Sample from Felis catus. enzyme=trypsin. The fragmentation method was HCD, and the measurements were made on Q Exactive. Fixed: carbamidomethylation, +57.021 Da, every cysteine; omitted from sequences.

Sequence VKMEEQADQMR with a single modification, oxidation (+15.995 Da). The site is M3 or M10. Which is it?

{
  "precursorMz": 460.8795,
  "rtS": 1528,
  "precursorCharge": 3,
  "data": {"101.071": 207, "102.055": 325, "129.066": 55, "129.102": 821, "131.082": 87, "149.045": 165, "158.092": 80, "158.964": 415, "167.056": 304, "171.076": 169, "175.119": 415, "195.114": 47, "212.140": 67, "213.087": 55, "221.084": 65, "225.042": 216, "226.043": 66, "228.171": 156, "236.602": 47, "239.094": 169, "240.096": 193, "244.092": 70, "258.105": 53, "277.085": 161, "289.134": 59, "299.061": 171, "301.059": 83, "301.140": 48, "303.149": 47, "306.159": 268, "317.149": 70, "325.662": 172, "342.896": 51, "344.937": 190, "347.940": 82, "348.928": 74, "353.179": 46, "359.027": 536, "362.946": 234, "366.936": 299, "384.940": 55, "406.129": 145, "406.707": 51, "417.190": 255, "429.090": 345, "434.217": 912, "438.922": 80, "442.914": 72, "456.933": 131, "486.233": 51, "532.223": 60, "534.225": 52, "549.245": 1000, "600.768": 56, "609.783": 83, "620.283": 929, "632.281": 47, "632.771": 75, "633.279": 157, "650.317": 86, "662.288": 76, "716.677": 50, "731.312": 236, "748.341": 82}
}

The location is M3: VKM[Oxidation]EEQADQMR. The site that agrees with y3 at 434.217, y4 at 549.245 and y5 at 620.283 is M3 and not M10.

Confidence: firm
Annotation:
549.245	y4
620.283	y5
434.217	y3
175.119	y1
102.055	imm E
306.159	y2
417.190	y3-NH3
731.312	y6-NH3
101.071	imm Q
277.085	internal M[Oxidation]E
228.171	b2
406.129	internal M[Oxidation]EE
748.341	y6
158.092	y1-NH3
632.771	y10-NH3^2
317.149	b5^2
244.092	internal DQ
532.223	y4-NH3
289.134	y2-NH3
534.225	internal KM[Oxidation]EE
486.233	b4-H2O
632.281	y10-H2O^2